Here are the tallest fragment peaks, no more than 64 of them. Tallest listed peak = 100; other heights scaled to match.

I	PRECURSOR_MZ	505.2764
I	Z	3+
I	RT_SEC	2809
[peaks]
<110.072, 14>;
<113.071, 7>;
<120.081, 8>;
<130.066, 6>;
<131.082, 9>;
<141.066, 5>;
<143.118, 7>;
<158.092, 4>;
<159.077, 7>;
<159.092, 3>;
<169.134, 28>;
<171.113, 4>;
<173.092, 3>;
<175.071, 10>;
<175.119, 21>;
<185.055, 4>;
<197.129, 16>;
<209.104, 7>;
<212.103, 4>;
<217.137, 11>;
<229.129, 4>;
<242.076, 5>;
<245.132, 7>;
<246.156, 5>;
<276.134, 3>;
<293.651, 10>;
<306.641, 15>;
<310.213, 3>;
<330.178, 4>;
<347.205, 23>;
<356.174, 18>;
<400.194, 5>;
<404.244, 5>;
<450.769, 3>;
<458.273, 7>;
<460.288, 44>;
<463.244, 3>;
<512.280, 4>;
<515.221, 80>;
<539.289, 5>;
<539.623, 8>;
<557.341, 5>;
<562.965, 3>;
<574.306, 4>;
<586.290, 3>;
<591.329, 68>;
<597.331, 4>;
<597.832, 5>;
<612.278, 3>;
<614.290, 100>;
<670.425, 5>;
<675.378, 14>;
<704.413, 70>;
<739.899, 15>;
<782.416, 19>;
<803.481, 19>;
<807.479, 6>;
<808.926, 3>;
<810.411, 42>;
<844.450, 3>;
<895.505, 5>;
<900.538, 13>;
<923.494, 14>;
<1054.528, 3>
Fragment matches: y1-NH3 (158.092), internal-VP-CO (169.134), internal-TA (173.092), y1 (175.119), internal-VP (197.129), internal-LM-CO (217.137), y2-NH3 (229.129), internal-LM (245.132), y2 (246.156), internal-PVL (310.213), y3-NH3 (330.178), y3 (347.205), b7 2+ (356.174), b4 (400.194), y8 2+ (450.769), y4 (460.288), b5 (515.221), y5-NH3 (574.306), a6 (586.290), y5 (591.329), b6 (614.290), y6 (704.413), a8 (782.416), y7 (803.481), b8 (810.411), a9 (895.505), y8 (900.538), b9 (923.494), b10 (1054.528)
Top candidate: ARGDDVPVLMLTAR
How sure: high
Monoisotopic mass: 1512.8082 Da; Source protein: Transcriptional regulatory protein (FRAAL1850, Q0RPN0); Residues: 75-88; Protein's organism: Frankia alni; Neutral mass: 1512.807 Da; Residues the ladder does not order: A1-D4

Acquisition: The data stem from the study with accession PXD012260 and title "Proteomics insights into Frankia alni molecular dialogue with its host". The sample was taken from Frankia alni ACN14a. Experimental condition: strain: ACN14a. Peptides were produced with trypsin as the protease. The data come from Q Exactive.